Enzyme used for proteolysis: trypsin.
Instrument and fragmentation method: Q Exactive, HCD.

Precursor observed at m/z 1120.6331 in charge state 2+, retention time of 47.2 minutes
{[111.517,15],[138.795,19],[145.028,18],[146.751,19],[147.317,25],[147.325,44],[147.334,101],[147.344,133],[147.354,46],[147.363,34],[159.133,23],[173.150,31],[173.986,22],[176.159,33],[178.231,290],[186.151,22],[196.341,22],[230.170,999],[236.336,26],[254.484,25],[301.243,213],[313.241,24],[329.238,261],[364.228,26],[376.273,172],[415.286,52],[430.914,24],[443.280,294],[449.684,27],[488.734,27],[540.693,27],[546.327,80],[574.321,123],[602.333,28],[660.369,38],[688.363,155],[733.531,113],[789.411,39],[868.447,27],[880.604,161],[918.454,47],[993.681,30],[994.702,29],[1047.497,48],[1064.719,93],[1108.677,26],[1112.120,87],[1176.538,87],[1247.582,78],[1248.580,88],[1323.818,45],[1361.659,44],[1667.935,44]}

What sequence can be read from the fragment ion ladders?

Precursor: m/z 1120.6331; charge: 2+; neutral mass: 2239.252 Da.

Series: y; read from: C-terminus; start: water plus a proton (19.018):
y1 376.273: +357.255 = K(+229.16)
y2 733.531: +357.258 = K(+229.16)
y3 880.604: +147.073 = F
y4 993.681: +113.077 = L/I
y5 1064.719: +71.038 = A
MH+ minus the last y ion: 1175.54 = an unassigned stretch

Beginning at a proton (1.007), read the b ions from the N-terminus:
b1 329.238: +328.231 = V with the terminal +229.16
b2 443.280: +114.042 = N
b3 574.321: +131.041 = M
b4 688.363: +114.042 = N
b5 789.411: +101.048 = T
b6 918.454: +129.043 = E
b7 1047.497: +129.043 = E
b8 1176.538: +129.041 = E
b9 1247.582: +71.044 = A

The matching peptide is [TMT6plex]-VNMNTEEEALFK[TMT6plex]K[TMT6plex]; 2239.249 Da is its calculated mass. These steps cannot tell L from I.

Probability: 0.99
Annotation: 376.273 = y1, 733.531 = y2, 880.604 = y3, 993.681 = y4, 1064.719 = y5, 329.238 = b1, 443.280 = b2, 574.321 = b3, 688.363 = b4, 789.411 = b5, 918.454 = b6, 1047.497 = b7, 1176.538 = b8, 1247.582 = b9, 301.243 = a1, 415.286 = a2, 546.327 = a3, 660.369 = a4, 1112.120 = precursor-NH3(2+), 230.170 = intact tag, 1248.580 = b9 isotope